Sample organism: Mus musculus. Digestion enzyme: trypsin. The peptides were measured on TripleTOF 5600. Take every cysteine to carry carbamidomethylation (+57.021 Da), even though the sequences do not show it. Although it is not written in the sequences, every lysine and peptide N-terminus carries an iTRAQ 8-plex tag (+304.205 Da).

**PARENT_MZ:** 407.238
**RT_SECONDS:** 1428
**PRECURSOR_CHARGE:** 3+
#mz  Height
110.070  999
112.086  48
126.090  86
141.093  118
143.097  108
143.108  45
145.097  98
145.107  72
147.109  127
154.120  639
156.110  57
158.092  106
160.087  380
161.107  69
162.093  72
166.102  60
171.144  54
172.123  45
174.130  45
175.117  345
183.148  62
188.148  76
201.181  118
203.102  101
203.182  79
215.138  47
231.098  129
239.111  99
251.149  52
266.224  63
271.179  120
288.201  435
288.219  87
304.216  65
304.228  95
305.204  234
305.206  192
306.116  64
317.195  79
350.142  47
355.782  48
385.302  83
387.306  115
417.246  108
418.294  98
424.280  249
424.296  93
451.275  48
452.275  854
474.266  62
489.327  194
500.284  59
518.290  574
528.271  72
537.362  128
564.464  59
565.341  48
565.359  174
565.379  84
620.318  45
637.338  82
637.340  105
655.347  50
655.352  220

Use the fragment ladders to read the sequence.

Precursor: m/z 407.238; charge: 3+; neutral mass: 1218.692 Da.

y-ion ladder, read starting at the C-terminus, from H2O plus a proton (19.018):
y1 175.117: +156.099 = R
y2 288.201: +113.084 = L/I
y3 417.246: +129.045 = E
y4 518.290: +101.044 = T
y5 655.352: +137.062 = H
Remainder from the last y ion to MH+: 564.35 = a gap that may be F + L/I, after taking off the terminal +304.21 (this step gives no order)

From a start of one proton (1.007), the b ions read from the N-terminal end:
b1 452.275: +451.268 = F with the terminal +304.21
b2 565.359: +113.084 = L/I

The assignment is FLHTEIR, and calculation gives its mass as 1218.703 Da. The masses do not tell L from I, so that choice is not read from the ladders.

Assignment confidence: 0.99
Ions assigned: 175.117 -> y1 | 288.201 -> y2 | 417.246 -> y3 | 518.290 -> y4 | 655.352 -> y5 | 452.275 -> b1 | 565.359 -> b2 | 158.092 -> y1-NH3 | 271.179 -> y2-NH3 | 500.284 -> y4-H2O | 637.340 -> y5-H2O | 424.280 -> a1 | 537.362 -> a2 | 239.111 -> internal-HT | 251.149 -> internal-LH | 110.070 -> imm(H) | 112.086 -> imm(R-NH3)